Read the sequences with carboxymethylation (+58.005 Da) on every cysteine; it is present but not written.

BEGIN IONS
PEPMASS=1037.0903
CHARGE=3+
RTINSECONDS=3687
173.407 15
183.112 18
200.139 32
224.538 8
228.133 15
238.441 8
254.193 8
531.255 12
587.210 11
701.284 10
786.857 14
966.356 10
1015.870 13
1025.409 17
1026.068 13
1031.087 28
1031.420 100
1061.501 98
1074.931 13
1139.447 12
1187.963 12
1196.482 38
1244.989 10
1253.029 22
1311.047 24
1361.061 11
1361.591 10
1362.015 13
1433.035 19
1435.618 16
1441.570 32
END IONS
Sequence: QVCTDINECETGQHNCVPNSVCINTR
Estimated probability: 90%
Alternatives: none
Modifications: only the fixed ones
Theoretical neutral mass: 3108.2529 Da
Mass error: -1.2 ppm
Matched intensity: 78%
Cleavages seen: 9 of 25
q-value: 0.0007
Source protein: Cartilage oligomeric matrix protein (COMP, P49747)
Protein's organism: Homo sapiens
Measured neutral mass: 3108.249 Da
Stretches of unproven order: Q1-V2, T4-D5, C9-Q13, N15-V17, P18-R26
Interpreted peaks:
* 200.139 = a2
* 228.133 = b2
* 531.255 = y9 2+
* 587.210 = b5-H2O
* 701.284 = b6-NH3
* 786.857 = y13 2+
* 966.356 = b16-H2O 2+
* 1015.870 = b17-H2O 2+
* 1031.087 = precursor-H2O 3+
* 1031.420 = precursor-NH3 3+
* 1061.501 = y9
* 1074.931 = y18 2+
* 1139.447 = y19 2+
* 1187.963 = y20-NH3 2+
* 1196.482 = y20 2+
* 1253.029 = y21 2+
* 1361.061 = y23 2+
* 1433.035 = y24-NH3 2+
* 1435.618 = y12
* 1441.570 = y24 2+

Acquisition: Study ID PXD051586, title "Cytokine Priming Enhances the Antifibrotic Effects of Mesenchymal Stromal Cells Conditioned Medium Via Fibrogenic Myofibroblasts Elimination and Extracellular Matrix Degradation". The sample was taken from Homo sapiens. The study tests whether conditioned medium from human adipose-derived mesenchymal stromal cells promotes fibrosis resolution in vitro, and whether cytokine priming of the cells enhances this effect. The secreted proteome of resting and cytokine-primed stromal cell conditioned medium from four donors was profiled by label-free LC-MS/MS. Conditions of this sample: strain: adipose-derived mesenchymal stromal cells; material: conditioned medium; treatment: none (resting); extract: proteins retained on 3 kDa filter. Digested with trypsin. Spectra from Orbitrap Fusion.